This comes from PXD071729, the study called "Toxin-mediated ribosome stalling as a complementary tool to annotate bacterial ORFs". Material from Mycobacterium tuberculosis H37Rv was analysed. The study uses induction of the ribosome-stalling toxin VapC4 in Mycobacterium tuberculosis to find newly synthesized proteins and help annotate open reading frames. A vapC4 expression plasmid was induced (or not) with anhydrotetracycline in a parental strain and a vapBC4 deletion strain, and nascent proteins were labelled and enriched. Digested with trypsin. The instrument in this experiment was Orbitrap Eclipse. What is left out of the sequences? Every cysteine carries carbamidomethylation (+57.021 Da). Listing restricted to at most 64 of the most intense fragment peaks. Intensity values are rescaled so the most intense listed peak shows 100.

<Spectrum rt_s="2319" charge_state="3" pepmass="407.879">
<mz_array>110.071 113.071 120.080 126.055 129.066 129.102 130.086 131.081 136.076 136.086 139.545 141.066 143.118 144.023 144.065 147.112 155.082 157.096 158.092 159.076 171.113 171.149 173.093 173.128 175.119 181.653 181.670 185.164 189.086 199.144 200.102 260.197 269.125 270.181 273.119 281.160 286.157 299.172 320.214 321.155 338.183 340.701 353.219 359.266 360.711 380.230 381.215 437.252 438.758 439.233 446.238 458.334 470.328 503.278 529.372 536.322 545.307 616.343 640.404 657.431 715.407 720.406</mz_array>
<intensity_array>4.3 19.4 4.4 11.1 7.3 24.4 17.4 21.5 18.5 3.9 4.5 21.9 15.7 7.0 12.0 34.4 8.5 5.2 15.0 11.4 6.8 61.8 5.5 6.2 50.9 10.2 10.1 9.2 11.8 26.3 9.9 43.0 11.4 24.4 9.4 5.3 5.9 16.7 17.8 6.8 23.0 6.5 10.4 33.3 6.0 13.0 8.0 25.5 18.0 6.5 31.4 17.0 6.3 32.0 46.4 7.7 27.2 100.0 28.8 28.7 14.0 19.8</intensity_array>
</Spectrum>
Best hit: DTERPSVVYR (99%)
Molecular formula: C52H84N16O18; Calculated monoisotopic mass: 1220.6149 Da; Observed mass: 1220.615 Da; Order not fixed by the main ion series: D1-T2, P5-S6
Fragment annotation:
| m/z | ion |
|---|---|
| 136.076 | imm Y |
| 158.092 | y1-17 |
| 175.119 | y1 |
| 189.086 | a2 |
| 321.155 | y2-17 |
| 338.183 | y2 |
| 360.711 | y6(2+) |
| 437.252 | y3 |
| 438.758 | y7(2+) |
| 503.278 | y8(2+) |
| 536.322 | y4 |
| 720.406 | y6 |
Likely interfering peptide: GTQAVVLK [z=2] - y1 147.112, b2 159.076, y2 260.197, y3 359.266, y4 458.334, y5 529.372, y6 657.431